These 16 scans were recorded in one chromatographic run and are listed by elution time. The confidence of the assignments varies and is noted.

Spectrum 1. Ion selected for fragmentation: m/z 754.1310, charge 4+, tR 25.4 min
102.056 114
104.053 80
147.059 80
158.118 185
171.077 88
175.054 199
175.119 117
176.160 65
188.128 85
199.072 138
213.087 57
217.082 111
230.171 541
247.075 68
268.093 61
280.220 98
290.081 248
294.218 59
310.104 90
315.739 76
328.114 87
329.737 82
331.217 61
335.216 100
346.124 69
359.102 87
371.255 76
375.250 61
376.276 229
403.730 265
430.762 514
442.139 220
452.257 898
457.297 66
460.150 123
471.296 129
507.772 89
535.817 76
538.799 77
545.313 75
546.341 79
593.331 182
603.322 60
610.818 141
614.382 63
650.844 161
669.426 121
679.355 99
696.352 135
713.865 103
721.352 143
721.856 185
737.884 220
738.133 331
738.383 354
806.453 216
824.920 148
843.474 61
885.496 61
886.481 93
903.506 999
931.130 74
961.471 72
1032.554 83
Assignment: [+229.1629]-K[+229.1629]AM[+15.9949]AEEDN[+0.9840]GSIGEETDSSPGRK[+229.1629] picked at isotope +1
Confidence: 55%
Other possibilities: something unlisted 45%
Peaks accounted for: imm E 102.056, imm M 104.053, tag ion 230.171, b1^2 294.218, b2^2 329.737, y4-NH3^2 335.216, y1 376.276, y6^2 430.762, y8^2 538.799, y9^2 603.322, y4-NH3 669.426, y11^2 696.352, parent-CH4SO^4 737.884, parent-CH4SO^4 13C 738.133, parent-CH4SO^4 13C2 738.383, y14^2 824.920

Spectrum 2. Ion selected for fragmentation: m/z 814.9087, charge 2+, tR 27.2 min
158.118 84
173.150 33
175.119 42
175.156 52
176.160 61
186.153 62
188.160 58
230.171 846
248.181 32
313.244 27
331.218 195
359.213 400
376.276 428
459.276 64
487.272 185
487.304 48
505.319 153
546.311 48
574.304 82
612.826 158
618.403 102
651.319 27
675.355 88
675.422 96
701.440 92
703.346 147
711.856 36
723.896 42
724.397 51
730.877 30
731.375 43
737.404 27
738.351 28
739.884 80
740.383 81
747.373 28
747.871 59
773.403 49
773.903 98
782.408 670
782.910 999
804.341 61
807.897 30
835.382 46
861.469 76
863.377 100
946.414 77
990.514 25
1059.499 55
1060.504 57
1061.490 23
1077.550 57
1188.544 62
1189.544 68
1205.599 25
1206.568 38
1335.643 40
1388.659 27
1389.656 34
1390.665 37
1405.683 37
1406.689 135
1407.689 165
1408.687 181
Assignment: [+229.1629]-EQSEC[+57.0215]M[+15.9949]LEK[+229.1629] picked at isotope +1
Confidence: 99%
Other possibilities: none found
Peaks accounted for: tag ion 230.171, a1 331.218, b1 359.213, y1 376.276, a2 459.276, b2 487.272, y2-H2O 487.304, y2 505.319, a3 546.311, b3 574.304, y3 618.403, a4 675.355, y4-CH4SO 701.440, b4 703.346, parent-CH4SO^2 782.408, parent-CH4SO^2 13C 782.910, a5 835.382, y5-CH4SO 861.469, b5 863.377, b6-CH4SO 946.414, y6-CH4SO 990.514, b7-CH4SO 1059.499, b7-CH4SO 13C 1060.504, y7-CH4SO 1077.550, b8-CH4SO 1188.544, b8-CH4SO 13C 1189.544, y8-CH4SO 1205.599

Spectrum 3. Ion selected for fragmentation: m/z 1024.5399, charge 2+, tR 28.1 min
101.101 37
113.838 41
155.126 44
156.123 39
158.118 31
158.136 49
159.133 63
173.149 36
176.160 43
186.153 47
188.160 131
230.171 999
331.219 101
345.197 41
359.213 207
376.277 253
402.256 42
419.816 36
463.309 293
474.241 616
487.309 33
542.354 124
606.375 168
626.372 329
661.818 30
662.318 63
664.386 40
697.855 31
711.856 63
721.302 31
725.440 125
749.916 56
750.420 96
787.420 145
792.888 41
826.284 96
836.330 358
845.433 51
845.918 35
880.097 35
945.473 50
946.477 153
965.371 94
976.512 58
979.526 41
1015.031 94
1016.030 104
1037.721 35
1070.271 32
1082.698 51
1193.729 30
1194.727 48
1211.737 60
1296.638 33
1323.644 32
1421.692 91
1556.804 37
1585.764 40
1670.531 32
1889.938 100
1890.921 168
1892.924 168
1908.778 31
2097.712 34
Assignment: [+229.1629]-EDC[+57.0215]SDEK[+229.1629]VYSK[+229.1629] picked at isotope +1
Confidence: 99%
Other possibilities: none found
Peaks accounted for: tag ion 230.171, a1 331.219, b1 359.213, y1 376.277, y2 463.309, b2 474.241, internal-EK[+229.1629] 487.309, y6^2 606.375, y3 626.372, b7^2 661.818, b7^2 13C 662.318, b4 721.302, y4 725.440, y9^2 787.420, b9^2 792.888, b5 836.330, b6 965.371, parent-H2O^2 1015.031, y5 1082.698, y6-H2O 1193.729, y6-H2O 13C 1194.727, y6 1211.737, b8 1421.692, y9-NH3 1556.804

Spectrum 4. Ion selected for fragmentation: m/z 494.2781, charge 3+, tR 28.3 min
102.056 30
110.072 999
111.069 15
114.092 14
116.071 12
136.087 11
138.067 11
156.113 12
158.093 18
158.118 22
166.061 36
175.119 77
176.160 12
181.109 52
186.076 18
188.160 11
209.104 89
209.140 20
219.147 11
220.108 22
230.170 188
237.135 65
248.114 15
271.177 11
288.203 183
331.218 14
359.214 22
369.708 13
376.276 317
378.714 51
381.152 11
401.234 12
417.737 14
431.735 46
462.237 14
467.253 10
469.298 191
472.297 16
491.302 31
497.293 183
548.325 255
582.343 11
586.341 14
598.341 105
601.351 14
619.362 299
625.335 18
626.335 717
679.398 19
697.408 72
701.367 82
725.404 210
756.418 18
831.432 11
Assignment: [+229.1629]-D[-18.0106]GIEVHAGDK[+229.1629]
Confidence: 90%
Other possibilities: none found
Peaks accounted for: imm E 102.056, imm H 110.072, internal-HA-CO 181.109, internal-HA 209.104, internal-VH-CO 209.140, tag ion 230.170, internal-VH 237.135, y5-H2O^2 369.708, y1 376.276, y5^2 378.714, internal-HAGD 381.152, b6^2 431.735, b7^2 467.253, a3 469.298, y2 491.302, b3 497.293, y3 548.325, a4 598.341, y4-H2O 601.351, y4 619.362, b4 626.335, a5 697.408, b5 725.404, y5 756.418

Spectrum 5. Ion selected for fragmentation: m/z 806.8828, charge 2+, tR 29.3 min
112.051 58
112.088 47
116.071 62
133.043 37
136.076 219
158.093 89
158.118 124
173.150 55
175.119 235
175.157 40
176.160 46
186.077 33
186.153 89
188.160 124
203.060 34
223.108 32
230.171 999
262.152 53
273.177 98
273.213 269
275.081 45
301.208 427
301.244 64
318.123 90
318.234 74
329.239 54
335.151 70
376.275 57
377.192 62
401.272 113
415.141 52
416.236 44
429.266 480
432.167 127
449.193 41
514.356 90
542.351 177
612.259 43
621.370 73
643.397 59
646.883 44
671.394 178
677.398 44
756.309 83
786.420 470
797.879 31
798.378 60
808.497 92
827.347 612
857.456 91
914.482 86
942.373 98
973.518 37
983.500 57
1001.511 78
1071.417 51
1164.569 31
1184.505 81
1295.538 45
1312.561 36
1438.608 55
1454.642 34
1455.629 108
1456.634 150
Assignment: [+229.1629]-AQLEDAGSYNC[+57.0215]R
Confidence: 99%
Other possibilities: none found
Cleavage: one end was not made by the enzyme
Peaks accounted for: imm R-NH3 112.088, imm C(cam) 133.043, imm Y 136.076, y1-NH3 158.093, y1 175.119, tag ion 230.171, a1 273.213, internal-NC[+57.0215] 275.081, b1 301.208, y2-NH3 318.123, y2 335.151, a2 401.272, b2 429.266, y3-NH3 432.167, y3 449.193, a3 514.356, b3 542.351, y4 612.259, a4 643.397, b4 671.394, y6 756.309, b5 786.420, parent-H2O^2 797.879, parent-NH3^2 798.378, y7 827.347, b6 857.456, b7 914.482, y8 942.373, a8 973.518, b8-H2O 983.500, b8 1001.511, y9 1071.417, b9 1164.569, y10 1184.505, y11-NH3 1295.538, y11 1312.561

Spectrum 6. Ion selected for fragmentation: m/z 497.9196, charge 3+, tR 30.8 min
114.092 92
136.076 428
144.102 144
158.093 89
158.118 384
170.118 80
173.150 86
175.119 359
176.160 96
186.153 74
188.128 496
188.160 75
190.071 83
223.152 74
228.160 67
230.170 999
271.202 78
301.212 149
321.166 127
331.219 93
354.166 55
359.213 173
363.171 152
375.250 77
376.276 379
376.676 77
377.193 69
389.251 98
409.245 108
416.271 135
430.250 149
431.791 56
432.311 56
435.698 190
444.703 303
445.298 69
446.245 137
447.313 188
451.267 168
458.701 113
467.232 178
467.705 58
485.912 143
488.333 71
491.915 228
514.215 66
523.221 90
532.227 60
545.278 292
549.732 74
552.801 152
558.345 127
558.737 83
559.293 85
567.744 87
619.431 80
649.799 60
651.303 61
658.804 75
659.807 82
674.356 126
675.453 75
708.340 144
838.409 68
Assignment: [+229.1629]-EAEGVYEAK[+229.1629] and a calcium ion in place of two protons (+37.947 Da), position not fixed by the fragments
Confidence: 90%
Other possibilities: none found
Peaks accounted for: imm Y 136.076, tag ion 230.170, a1 331.219, b1 359.213, y1 376.276, b2 430.250, y2 447.313, y6^2 467.232, parent-H2O^3 491.915, b3 559.293

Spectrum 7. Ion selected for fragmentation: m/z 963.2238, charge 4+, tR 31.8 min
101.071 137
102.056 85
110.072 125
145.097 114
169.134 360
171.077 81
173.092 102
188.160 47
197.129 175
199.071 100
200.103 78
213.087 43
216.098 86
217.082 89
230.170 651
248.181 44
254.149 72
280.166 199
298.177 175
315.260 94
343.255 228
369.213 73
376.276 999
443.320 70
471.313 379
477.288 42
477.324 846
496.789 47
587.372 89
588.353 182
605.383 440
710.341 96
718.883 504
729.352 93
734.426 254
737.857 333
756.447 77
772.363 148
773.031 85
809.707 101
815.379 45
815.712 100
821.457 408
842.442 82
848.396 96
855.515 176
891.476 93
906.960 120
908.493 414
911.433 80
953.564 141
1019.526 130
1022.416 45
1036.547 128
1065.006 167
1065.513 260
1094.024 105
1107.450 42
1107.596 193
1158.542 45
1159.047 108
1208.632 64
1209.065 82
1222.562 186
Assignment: [+229.1629]-LQPSTVHDYRQEEGGSDGEEPVTAQSSEQTK[+229.1629] picked at isotope +2
Confidence: 99%
Other possibilities: none found
Peaks accounted for: imm Q 101.071, imm E 102.056, imm H 110.072, internal-TA-CO 145.097, internal-PV-CO 169.134, internal-TA 173.092, internal-PV 197.129, internal-SE-H2O 199.071, internal-AQ 200.103, internal-QS 216.098, internal-SE 217.082, tag ion 230.170, internal-PVT-H2O 280.166, internal-PVT 298.177, a1 315.260, b1 343.255, internal-PVTA 369.213, y1 376.276, a2 443.320, b2 471.313, y2 477.324, b7^2 496.789, y3-H2O 587.372, y3-NH3 588.353, y3 605.383, b17^3 710.341, b18^3 729.352, y4 734.426, b5 756.447, b19^3 772.363, b20^3 815.379, b20^3 13C 815.712, y5 821.457, b12^2 842.442, b6 855.515, b13^2 906.960, y6 908.493, y7-NH3 1019.526, y7 1036.547, b17^2 1065.006, b17^2 13C 1065.513, b8 1107.596, y9 1208.632, b20^2 1222.562

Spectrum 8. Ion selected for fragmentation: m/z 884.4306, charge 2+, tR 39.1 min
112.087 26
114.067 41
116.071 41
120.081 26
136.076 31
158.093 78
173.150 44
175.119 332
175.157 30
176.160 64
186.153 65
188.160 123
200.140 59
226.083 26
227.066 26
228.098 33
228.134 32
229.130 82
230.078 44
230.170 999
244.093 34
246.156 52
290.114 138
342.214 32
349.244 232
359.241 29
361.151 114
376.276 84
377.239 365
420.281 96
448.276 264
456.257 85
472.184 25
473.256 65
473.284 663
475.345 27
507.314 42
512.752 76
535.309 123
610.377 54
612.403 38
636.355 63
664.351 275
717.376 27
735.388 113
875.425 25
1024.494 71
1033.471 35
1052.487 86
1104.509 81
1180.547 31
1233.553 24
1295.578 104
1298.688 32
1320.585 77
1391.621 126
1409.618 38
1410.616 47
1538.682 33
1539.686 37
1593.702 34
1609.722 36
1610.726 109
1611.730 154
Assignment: [+229.1629]-FASEAN[-17.0265]GYQDNIAR
Confidence: 70%
Other possibilities: something unlisted 30%
Peaks accounted for: imm R-NH3 112.087, imm F 120.081, imm Y 136.076, y1-NH3 158.093, y1 175.119, internal-NI-CO 200.140, internal-AN[-17.0265]G 226.083, internal-NI 228.134, y2-NH3 229.130, internal-DN 230.078, tag ion 230.170, internal-QD 244.093, y2 246.156, y3-NH3 342.214, a1 349.244, y3 359.241, b1 377.239, a2 420.281, b2 448.276, y4-NH3 456.257, y4 473.284, a3 507.314, b3 535.309, a4 636.355, b4 664.351, b5-H2O 717.376, b5 735.388, parent-H2O^2 875.425, a8 1024.494, y9 1033.471, b8 1052.487, y10 1104.509, b9 1180.547, y11 1233.553, b10 1295.578, y12 1320.585, y13 1391.621, b11 1409.618, b11 13C 1410.616

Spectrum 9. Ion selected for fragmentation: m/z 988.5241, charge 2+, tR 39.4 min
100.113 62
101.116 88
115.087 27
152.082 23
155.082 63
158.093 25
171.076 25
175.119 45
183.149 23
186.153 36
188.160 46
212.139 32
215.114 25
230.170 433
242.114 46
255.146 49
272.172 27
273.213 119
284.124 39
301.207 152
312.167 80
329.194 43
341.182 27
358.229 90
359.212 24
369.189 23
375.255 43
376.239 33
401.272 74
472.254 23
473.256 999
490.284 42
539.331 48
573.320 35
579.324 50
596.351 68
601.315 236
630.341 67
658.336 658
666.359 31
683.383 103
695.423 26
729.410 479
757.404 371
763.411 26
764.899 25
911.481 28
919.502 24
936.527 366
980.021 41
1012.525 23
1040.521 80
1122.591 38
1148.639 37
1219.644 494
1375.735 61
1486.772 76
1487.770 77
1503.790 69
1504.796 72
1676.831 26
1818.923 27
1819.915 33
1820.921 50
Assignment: [+229.1629]-AGDQGVPGEP[+15.9949]GAVGPLGPR
Confidence: 70%
Other possibilities: something unlisted 30%
Peaks accounted for: internal-PG 155.082, y1-NH3 158.093, internal-P[+15.9949]G 171.076, y1 175.119, tag ion 230.170, internal-P[+15.9949]GA 242.114, y2-NH3 255.146, y2 272.172, a1 273.213, internal-PGE 284.124, b1 301.207, y3-NH3 312.167, y3 329.194, internal-P[+15.9949]GAV 341.182, b2 358.229, b3 473.256, y5 539.331, a4 573.320, y6-NH3 579.324, y6 596.351, b4 601.315, a5 630.341, b5 658.336, y7 695.423, a6 729.410, b6 757.404, b8 911.481, y10-NH3 919.502, y10 936.527, a9 1012.525, b9 1040.521, y12 1122.591, y13 1219.644, y15 1375.735, y16-NH3 1486.772, y16-NH3 13C 1487.770, y16 1503.790, y16 13C 1504.796

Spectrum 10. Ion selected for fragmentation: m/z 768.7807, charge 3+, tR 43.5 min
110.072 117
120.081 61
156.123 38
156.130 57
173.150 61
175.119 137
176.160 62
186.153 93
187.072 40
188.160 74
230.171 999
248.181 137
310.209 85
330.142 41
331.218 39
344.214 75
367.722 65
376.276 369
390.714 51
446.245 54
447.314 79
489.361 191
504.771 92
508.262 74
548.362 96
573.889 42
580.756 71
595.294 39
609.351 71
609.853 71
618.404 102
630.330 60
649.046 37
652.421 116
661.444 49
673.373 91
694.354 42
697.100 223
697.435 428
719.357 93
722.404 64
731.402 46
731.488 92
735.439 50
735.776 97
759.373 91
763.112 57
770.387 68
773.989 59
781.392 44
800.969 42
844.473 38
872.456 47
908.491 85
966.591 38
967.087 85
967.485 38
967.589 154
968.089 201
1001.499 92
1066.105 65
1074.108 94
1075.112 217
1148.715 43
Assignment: [+229.1629]-DGK[+100.0160]ELEGTGK[+229.1629]LEIK[+229.1629]
Confidence: 85%
Other possibilities: something unlisted 15%
Peaks accounted for: tag ion 230.171, y1 376.276, y2 489.361, y3 618.404, b3 630.330, y8^2 652.421, y4 731.488, b4 759.373, parent-NH3^3 763.112, b5 872.456, b12^2 908.491, b6 1001.499

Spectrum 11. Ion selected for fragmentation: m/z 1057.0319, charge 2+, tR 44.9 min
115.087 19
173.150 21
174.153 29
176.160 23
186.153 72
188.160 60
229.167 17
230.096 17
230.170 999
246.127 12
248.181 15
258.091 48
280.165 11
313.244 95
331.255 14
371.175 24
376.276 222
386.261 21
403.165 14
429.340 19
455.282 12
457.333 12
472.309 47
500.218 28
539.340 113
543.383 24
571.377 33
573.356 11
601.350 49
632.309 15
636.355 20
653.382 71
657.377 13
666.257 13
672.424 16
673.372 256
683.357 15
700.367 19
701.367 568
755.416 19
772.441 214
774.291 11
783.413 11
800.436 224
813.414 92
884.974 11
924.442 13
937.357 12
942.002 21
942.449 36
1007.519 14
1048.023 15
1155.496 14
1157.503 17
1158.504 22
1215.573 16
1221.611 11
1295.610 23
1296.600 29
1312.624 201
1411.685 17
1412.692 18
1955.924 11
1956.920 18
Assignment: [+229.1629]-ENK[+100.0160]VPC[+57.0215]LEC[+57.0215]NYK[+229.1629] picked at isotope +1
Confidence: 90%
Other possibilities: none found
Peaks accounted for: internal-PC[+57.0215]-CO 230.096, tag ion 230.170, internal-PC[+57.0215] 258.091, internal-PC[+57.0215]L 371.175, y1 376.276, internal-C[+57.0215]LE 403.165, internal-PC[+57.0215]LE 500.218, y2 539.340, y3-NH3 636.355, y3 653.382, a3 673.372, b3-H2O 683.357, b3 701.367, a4 772.441, internal-PC[+57.0215]LEC[+57.0215]N 774.291, b4-NH3 783.413, b4 800.436, y4 813.414, y5-H2O 924.442, y5 942.449, parent-NH3^2 1048.023, y7 1215.573, y8 1312.624, y9 1411.685, y9 13C 1412.692

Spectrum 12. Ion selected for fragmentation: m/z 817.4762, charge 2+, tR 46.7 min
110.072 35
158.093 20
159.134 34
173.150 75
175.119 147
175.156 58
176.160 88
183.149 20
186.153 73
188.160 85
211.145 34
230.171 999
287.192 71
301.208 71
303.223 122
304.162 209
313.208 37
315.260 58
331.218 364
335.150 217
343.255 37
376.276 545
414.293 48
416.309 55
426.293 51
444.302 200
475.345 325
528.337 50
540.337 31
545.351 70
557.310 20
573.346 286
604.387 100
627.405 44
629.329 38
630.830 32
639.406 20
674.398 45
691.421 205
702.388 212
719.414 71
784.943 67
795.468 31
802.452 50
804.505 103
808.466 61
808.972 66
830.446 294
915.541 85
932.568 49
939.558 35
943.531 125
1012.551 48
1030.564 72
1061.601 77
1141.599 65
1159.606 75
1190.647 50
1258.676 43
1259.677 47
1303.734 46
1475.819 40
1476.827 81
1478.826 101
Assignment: unknown

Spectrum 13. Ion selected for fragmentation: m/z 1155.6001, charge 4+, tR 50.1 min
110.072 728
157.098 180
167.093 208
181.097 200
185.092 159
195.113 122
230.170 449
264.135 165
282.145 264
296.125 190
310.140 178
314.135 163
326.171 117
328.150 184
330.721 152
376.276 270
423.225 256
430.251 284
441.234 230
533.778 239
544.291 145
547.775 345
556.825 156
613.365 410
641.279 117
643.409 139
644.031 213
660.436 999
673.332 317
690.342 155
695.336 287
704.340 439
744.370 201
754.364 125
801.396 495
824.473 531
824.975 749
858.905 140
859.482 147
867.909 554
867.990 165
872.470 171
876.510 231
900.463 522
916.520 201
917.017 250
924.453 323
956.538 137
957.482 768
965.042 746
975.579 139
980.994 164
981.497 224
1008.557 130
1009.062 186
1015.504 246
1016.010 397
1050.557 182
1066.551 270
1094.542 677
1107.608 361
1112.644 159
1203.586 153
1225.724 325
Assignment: [+229.1629]-AENEAGVGHPSEPTEILSIEDPTSPPSPPLDLHVTDAGRK[+229.1629] picked at isotope +1
Confidence: 99%
Other possibilities: none found
Peaks accounted for: imm H 110.072, internal-GV 157.098, internal-PS 185.092, internal-PP 195.113, tag ion 230.170, internal-SPP-H2O 264.135, internal-SPP 282.145, internal-PSE-H2O 296.125, internal-EPT-H2O 310.140, internal-PSE 314.135, internal-PLD 326.171, internal-EPT 328.150, y4^2 330.721, y1 376.276, internal-PPLD 423.225, b2 430.251, internal-PTEI 441.234, b3 544.291, b9^2 547.775, y8^2 556.825, y9^2 613.365, internal-PSEPTE 641.279, y4-NH3 643.409, y4 660.436, b4 673.332, b12-H2O^2 695.336, b12^2 704.340, b5 744.370, b6 801.396, y13^2 824.473, y13^2 13C 824.975, b15-H2O^2 858.905, y6-NH3 859.482, b15^2 867.909, y14^2 867.990, a7 872.470, y6 876.510, b7 900.463, y15^2 916.520, y15^2 13C 917.017, b16^2 924.453, b8 957.482, y16^2 965.042, y7 975.579, b17^2 980.994, b17^2 13C 981.497, y17^2 1008.557, y17^2 13C 1009.062, b18-H2O^2 1015.504, b18-H2O^2 13C 1016.010, a9 1066.551, b9 1094.542, y19^2 1107.608, y8 1112.644, y9 1225.724

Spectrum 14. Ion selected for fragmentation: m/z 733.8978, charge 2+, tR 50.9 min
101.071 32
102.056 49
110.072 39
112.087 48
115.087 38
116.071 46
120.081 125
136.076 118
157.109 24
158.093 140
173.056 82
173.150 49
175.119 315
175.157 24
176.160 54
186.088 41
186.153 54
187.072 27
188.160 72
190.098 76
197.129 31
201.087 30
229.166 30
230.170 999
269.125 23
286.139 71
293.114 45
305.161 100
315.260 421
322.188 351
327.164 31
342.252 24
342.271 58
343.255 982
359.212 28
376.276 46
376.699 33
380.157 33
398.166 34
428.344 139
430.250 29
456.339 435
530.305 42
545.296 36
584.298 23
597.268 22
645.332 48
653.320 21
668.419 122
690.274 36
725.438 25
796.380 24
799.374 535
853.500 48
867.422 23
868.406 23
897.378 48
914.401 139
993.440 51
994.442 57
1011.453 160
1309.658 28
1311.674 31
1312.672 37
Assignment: [+229.1629]-LIPN[+0.9840]GQYEFR
Confidence: 99%
Other possibilities: none found
Peaks accounted for: imm Q 101.071, imm E 102.056, imm R-NH3 112.087, imm F 120.081, imm Y 136.076, y1-H2O 157.109, y1-NH3 158.093, internal-N[+0.9840]G 173.056, y1 175.119, internal-GQ 186.088, tag ion 230.170, internal-YE 293.114, y2-NH3 305.161, a1 315.260, y2 322.188, b1 343.255, internal-PN[+0.9840]GQ 398.166, a2 428.344, b2 456.339, y4-NH3 597.268, b4 668.419, internal-PN[+0.9840]GQYE 690.274, b5 725.438, y6 799.374, b6 853.500, y7-NH3 897.378, y7 914.401, y8-H2O 993.440, y8-H2O 13C 994.442, y8 1011.453

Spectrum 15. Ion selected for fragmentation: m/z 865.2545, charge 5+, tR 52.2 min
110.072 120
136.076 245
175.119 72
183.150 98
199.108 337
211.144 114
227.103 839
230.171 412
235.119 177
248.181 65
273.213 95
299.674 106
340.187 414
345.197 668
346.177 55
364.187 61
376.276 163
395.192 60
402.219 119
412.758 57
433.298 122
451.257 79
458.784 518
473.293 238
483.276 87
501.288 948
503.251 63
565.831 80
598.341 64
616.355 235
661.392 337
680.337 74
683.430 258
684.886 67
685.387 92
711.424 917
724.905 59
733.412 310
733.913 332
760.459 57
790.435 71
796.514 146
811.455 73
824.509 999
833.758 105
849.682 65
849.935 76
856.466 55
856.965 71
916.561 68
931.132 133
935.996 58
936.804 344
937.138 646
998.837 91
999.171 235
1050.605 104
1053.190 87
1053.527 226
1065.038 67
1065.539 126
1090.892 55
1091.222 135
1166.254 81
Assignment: [+229.1629]-N[+0.9840]GVPLLPELYSVPPDRVDEEYQNPHTVDRVPMGK[+229.1629] picked at isotope +2
Confidence: 90%
Other possibilities: none found
Peaks accounted for: imm H 110.072, imm Y 136.076, internal-PL-CO 183.150, internal-PE-CO 199.108, internal-PL 211.144, internal-PE 227.103, tag ion 230.171, internal-PH 235.119, internal-LPE 340.187, b1 345.197, internal-LYS-H2O 346.177, internal-LYS 364.187, y1 376.276, b2 402.219, y2 433.298, y6^2 458.784, a3 473.293, b3-H2O 483.276, b3 501.288, internal-PELY 503.251, y8^2 565.831, b4 598.341, y9^2 616.355, y4 661.392, internal-PPDRVD 680.337, a5 683.430, y10^2 684.886, y10^2 13C 685.387, b5 711.424, y11-NH3^2 724.905, y11^2 733.412, y11^2 13C 733.913, y5 760.459, y12^2 790.435, a6 796.514, b6 824.509, y19^3 833.758, y6 916.561, y14^2 935.996, y22^3 936.804, y22^3 13C 937.138, y24^3 998.837, y24^3 13C 999.171, b8 1050.605, y25^3 1053.190, y25^3 13C 1053.527, y16^2 1065.038, y16^2 13C 1065.539, y26^3 1090.892, y26^3 13C 1091.222, y28^3 1166.254

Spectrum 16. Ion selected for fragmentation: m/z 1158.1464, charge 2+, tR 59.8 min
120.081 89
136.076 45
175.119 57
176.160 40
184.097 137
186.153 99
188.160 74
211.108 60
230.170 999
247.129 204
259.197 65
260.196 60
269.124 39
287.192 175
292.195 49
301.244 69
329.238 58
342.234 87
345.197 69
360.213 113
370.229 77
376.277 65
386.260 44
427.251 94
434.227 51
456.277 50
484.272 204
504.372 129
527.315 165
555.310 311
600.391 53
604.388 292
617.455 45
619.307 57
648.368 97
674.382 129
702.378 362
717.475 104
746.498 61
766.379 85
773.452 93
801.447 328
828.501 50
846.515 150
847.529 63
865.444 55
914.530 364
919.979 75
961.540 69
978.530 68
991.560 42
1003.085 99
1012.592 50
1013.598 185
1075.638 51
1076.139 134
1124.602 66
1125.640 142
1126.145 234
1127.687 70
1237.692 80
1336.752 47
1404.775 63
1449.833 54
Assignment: [+229.1629]-GM[+15.9949]GGAFVLVLYDEIK[+100.0160]K[+229.1629] picked at isotope +1
Confidence: 90%
Other possibilities: none found
Peaks accounted for: imm F 120.081, imm Y 136.076, tag ion 230.170, a1 259.197, b1 287.192, b2-CH4SO 370.229, y1 376.277, b3-CH4SO 427.251, b2 434.227, b4-CH4SO 484.272, b5-CH4SO 555.310, y2 604.388, b5 619.307, b6-CH4SO 702.378, y3 717.475, b6 766.379, b7-CH4SO 801.447, y4-H2O 828.501, y4 846.515, b7 865.444, b8-CH4SO 914.530, y5 961.540, b8 978.530, b9-CH4SO 1013.598, y6 1124.602, parent-CH4SO^2 1125.640, parent-CH4SO^2 13C 1126.145, y7 1237.692, y8 1336.752, b12-CH4SO 1404.775, y9 1449.833

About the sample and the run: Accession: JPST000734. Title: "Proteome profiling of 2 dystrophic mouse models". Derived from Mus musculus. Experimental condition: strain: C57BL/6 background; material: tibialis anterior muscle; health: mixed: healthy and Duchenne muscular dystrophy models; time: 16 weeks of age; multiplexed genotypes: wild type, mdx, mdx52 (3 mice each); fraction: IEF fraction 34. Protease for the digest: trypsin. Instrument: Q Exactive; fragmentation: HCD.